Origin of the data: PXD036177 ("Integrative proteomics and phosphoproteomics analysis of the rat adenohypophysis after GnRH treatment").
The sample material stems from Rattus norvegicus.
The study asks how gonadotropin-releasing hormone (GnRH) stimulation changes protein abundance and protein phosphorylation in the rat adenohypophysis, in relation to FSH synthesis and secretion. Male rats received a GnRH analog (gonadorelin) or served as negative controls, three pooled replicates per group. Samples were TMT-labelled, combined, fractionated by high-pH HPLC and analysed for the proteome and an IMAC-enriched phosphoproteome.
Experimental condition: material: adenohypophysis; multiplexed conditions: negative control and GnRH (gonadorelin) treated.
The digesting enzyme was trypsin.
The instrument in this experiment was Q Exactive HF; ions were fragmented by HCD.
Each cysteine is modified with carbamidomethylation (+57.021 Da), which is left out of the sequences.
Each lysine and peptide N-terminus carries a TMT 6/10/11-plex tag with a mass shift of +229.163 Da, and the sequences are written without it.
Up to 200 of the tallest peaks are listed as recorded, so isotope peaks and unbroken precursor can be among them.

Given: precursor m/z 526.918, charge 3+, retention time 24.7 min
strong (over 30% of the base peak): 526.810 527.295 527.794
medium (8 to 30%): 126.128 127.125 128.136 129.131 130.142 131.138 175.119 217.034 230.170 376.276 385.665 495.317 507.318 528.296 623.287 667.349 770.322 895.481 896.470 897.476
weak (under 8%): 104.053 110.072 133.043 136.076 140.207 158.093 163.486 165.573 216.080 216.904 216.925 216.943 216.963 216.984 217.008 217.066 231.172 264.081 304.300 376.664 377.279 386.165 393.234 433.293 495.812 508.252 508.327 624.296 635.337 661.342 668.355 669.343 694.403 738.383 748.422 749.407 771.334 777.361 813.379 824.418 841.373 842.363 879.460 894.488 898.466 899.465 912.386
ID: YDDM(ox)AACMK
Posterior probability: 0.99
Competing matches: none in contention
Monoisotopic mass: 1577.7294 Da
Intensity explained: 39%
Backbone bonds with an ion: 8 of 8
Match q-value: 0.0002
Labelled peaks: 104.053 is imm(M); 126.128 is tag reporter; 127.125 is tag reporter; 128.136 is tag reporter; 129.131 is tag reporter; 130.142 is tag reporter; 131.138 is tag reporter; 133.043 is imm(C(cam)); 136.076 is imm(Y); 230.170 is intact tag; 231.172 is intact tag iso1; 376.276 is y1; 377.279 is y1 iso1; 393.234 is b1; 507.318 is y2; 508.252 is b2; 623.287 is b3; 624.296 is b3 iso1; 667.349 is y3; 668.355 is y3 iso1; 738.383 is y4; 770.322 is b4; 777.361 is b5-CH4SO; 841.373 is b5; 912.386 is b6